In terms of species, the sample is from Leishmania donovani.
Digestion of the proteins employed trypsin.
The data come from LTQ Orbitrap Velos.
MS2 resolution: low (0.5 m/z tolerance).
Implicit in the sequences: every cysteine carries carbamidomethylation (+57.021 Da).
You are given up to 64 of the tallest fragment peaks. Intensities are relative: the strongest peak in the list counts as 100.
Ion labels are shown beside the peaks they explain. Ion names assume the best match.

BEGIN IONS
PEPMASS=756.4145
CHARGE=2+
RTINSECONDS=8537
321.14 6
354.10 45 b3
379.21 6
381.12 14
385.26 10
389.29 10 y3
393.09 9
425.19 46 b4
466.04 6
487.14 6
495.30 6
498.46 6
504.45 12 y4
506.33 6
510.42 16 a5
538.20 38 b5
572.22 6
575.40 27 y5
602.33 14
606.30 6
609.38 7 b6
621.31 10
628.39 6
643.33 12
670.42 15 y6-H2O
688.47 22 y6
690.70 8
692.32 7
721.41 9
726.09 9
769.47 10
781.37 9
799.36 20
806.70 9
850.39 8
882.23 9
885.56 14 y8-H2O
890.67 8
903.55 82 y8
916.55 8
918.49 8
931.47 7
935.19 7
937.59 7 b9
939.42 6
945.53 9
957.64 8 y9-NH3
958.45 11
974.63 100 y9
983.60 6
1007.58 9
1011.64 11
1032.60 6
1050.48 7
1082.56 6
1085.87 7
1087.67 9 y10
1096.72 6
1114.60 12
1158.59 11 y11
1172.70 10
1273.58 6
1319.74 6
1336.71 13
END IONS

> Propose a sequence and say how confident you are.
(-17.03)-QIEAIASQIADNKK, very high

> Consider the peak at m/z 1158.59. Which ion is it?
m/z 1158.59 is identified as y11, representing the last 11 residues (AIASQIADNKK), charge 1+.

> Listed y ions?
y3, y4, y5, y6, y8, y9, y10 and y11.

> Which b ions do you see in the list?
b3, b4, b5, b6 and b9.

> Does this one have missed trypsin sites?
1 (after K13).